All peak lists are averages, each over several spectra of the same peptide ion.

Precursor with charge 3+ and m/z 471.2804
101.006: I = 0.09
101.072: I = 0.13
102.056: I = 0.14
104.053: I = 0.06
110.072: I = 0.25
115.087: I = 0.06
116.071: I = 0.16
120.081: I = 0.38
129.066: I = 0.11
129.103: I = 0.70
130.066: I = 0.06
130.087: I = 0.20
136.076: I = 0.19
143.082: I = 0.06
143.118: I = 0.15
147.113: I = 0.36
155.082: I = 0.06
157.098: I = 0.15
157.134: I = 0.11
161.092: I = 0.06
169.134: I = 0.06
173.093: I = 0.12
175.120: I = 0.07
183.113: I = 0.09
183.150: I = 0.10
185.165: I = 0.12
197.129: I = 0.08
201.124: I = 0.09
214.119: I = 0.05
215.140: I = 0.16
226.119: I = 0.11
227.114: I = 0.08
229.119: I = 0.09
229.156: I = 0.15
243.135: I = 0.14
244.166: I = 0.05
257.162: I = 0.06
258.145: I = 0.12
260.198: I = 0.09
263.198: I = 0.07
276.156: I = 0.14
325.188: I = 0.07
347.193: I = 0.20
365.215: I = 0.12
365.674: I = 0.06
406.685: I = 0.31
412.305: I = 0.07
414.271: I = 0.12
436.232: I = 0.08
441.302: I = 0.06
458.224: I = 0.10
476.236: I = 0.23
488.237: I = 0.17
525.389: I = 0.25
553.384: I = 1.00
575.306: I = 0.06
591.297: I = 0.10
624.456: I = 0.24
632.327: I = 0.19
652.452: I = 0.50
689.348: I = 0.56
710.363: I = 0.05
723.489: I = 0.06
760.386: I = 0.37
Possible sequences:
1. IRAVLVAGGVEAEK (prob. 99%)
Matched intensity: 52%
Protein match: DNA-directed RNA polymerase subunit beta (rpoB, P0A8V2)
Position in protein: 975-988
Taxon: Escherichia coli
Peak assignments: [(102.056, "Imm-E"), (129.103, "y1-18"), (130.087, "y1-17"), (147.113, "y1"), (214.119, "internal-GGV"), (258.145, "y2-18"), (276.156, "y2"), (347.193, "y3"), (458.224, "y4-18"), (476.236, "y4"), (525.389, "a5"), (553.384, "b5"), (575.306, "y5"), (624.456, "a6"), (632.327, "y6"), (652.452, "b6"), (689.348, "y7"), (723.489, "b7"), (760.386, "y8")]

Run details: The biological source of the sample is Escherichia coli. The experiment used HCD for fragmentation.